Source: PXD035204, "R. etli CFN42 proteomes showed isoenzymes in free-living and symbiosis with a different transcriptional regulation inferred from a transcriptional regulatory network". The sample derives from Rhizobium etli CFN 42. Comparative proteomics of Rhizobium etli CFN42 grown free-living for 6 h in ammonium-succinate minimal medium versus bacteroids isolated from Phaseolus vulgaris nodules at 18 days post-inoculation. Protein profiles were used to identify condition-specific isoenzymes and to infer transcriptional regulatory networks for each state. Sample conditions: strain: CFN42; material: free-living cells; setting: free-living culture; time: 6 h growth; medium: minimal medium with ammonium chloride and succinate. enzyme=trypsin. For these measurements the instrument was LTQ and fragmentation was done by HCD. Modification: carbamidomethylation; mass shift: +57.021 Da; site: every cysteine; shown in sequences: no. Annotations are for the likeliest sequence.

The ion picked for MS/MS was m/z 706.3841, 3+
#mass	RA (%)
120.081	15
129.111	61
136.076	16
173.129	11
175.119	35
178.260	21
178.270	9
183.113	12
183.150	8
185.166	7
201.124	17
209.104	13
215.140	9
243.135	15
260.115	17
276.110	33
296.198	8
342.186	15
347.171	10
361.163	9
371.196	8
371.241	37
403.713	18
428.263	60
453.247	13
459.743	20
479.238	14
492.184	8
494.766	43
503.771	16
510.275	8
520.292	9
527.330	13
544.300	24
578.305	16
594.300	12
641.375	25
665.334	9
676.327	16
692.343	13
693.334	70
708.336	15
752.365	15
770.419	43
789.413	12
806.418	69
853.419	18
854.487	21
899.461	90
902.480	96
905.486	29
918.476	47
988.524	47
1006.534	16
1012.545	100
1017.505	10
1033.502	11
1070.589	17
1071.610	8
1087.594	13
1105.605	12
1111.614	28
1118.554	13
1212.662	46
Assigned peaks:
- 175.119: y1 +R
- 371.241: y3 +PV
- 428.263: y4 +G
- 527.330: y5 +V
- 641.375: y6 +N
- 770.419: y7 +E
- 899.461: y8 +E
- 1012.545: y9 +L
- 1111.614: y10 +V
- 1212.662: y11 +T
- 209.104: b2 +AH
- 479.238: b6
- 578.305: b7 +V
- 693.334: b8 +D
- 347.171: b8++
- 806.418: b9 +L
- 403.713: b9++
- 905.486: b10 +V
- 453.247: b10++
- 1006.534: b11 +T
- 503.771: b11++
- 1105.605: b12 +V
- 988.524: b11-H2O
- 494.766: b11-H2O++
- 1087.594: b12-H2O
- 544.300: b12-H2O++
- 665.334: a8
- 173.129: internal-VT-CO
- 183.113: internal-VT-H2O
- 201.124: internal-VT
- 215.140: internal-LE-CO
- 243.135: internal-LE
Peptide call: AHGAAAVDLVTVLEENVGPVR
Estimated probability: 99%
Modified residues: none
Calculated monoisotopic mass: 2116.1277 Da
Share of listed intensity explained: 62%
Protein match: Phenazine antibiotic biosynthesis protein (RHE_CH02720, Q2K6P6)
Location: 89-109
Organism: Rhizobium etli
Observed mass: 2116.130 Da
Order not fixed by the main ion series: A1-H2, G3-A6, P19-V20